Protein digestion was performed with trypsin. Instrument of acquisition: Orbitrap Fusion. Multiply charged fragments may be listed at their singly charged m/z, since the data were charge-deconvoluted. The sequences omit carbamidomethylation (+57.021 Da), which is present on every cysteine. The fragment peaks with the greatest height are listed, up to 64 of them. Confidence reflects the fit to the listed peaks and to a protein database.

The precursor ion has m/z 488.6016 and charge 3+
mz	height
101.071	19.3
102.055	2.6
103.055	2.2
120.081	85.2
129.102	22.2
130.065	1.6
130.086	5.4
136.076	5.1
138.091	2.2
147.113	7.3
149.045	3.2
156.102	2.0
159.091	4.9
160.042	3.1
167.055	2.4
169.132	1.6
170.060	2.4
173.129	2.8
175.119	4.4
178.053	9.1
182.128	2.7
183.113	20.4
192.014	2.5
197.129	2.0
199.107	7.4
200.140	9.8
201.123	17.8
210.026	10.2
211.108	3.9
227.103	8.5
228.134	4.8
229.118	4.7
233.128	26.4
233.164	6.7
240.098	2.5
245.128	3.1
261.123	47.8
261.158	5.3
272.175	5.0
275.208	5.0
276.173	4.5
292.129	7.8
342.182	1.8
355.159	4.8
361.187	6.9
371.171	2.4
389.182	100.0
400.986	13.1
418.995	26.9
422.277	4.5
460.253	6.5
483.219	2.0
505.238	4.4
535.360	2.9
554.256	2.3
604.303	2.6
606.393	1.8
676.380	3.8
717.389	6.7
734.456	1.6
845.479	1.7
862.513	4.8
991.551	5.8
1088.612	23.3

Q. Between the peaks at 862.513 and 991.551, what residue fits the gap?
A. That is a gap of 129.038, so it matches glutamate (E) (residue mass 129.043).

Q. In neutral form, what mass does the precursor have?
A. 1462.783 Da; that is (m/z − 1.00728) times 3.

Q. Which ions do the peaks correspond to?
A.
m/z 147.113: y1 +K
m/z 275.208: y2 +K
m/z 422.277: y3 +F
m/z 535.360: y4 +L
m/z 606.393: y5 +A
m/z 734.456: y6 +Q
m/z 862.513: y7 +Q
m/z 991.551: y8 +E
m/z 1088.612: y9 +P
m/z 229.118: b2 +EV
m/z 129.102: y1-18
m/z 130.086: y1-17
m/z 845.479: y7-17
m/z 211.108: b2-18
m/z 102.055: a1
m/z 201.123: a2
m/z 355.159: int(PEQ)
m/z 460.253: int(QALF)
m/z 483.219: int(PEQQ)
m/z 554.256: int(PEQQA)
m/z 101.071: imm. Q
m/z 120.081: imm. F

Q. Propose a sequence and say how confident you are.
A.
#1 EVFPEQQALFKK 0.99

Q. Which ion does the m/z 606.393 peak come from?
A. m/z: 606.393 | Ion: y5 | Description: the last 5 residues (ALFKK), charge 1+

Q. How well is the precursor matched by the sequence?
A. The theoretical m/z is 488.6013, which gives an error of +0.7 ppm.

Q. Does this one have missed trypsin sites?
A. 1 missed, following K11.